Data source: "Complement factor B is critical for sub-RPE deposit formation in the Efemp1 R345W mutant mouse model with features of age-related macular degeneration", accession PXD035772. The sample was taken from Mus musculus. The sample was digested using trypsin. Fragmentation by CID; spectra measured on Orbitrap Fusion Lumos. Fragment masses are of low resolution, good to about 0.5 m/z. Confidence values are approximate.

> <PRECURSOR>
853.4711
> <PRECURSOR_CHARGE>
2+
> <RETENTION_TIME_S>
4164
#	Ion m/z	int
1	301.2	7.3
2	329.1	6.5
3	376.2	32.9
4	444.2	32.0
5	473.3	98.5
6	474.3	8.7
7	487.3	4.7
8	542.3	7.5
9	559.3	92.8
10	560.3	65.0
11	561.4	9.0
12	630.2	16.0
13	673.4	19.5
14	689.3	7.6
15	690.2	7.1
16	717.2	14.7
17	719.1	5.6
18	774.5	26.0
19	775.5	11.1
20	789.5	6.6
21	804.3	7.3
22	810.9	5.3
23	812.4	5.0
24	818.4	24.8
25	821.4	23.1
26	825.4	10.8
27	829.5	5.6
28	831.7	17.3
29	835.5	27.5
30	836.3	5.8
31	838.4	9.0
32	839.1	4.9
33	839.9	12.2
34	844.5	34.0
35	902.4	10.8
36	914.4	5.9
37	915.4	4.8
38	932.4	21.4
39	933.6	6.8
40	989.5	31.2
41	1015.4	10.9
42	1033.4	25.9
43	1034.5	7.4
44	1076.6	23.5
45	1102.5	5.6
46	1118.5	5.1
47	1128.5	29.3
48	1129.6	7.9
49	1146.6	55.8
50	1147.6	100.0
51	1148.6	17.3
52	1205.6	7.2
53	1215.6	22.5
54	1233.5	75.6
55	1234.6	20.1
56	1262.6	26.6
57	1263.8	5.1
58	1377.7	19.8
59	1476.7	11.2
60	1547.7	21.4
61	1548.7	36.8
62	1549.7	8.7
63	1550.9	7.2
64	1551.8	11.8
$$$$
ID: [TMT6plex]-VDDASSQTISPK[TMT6plex], 99%
Calculated monoisotopic mass: 1704.9300 Da; Error: -1.4 ppm; Explained intensity: 72%; Bonds covered: 11 of 11; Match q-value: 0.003; Protein: Laminin subunit alpha-2 (Lama2, Q60675); Location: 2859-2870; Taxon: Mus musculus; Neutral mass: 1704.928 Da; Order taken from the database: none
Annotated peaks: a1 = 301.2, b1 = 329.1, y1 = 376.2, b2 = 444.2, y2 = 473.3, y2 13C = 474.3, y3-H2O = 542.3, b3 = 559.3, b4 = 630.2, y4 = 673.4, b5 = 717.2, y5 = 774.5, y5 13C = 775.5, b6 = 804.3, precursor-H2O++ = 844.5, y6 = 902.4, b7-H2O = 914.4, b7 = 932.4, b7 13C = 933.6, y7 = 989.5, b8-H2O = 1015.4, b8 = 1033.4, b8 13C = 1034.5, y8 = 1076.6, a9 = 1118.5, b9-H2O = 1128.5, b9 = 1146.6, y9 = 1147.6, y9 13C = 1148.6, a10 = 1205.6, b10-H2O = 1215.6, b10 = 1233.5, b10 13C = 1234.6, y10 = 1262.6, y10 13C = 1263.8, y11 = 1377.7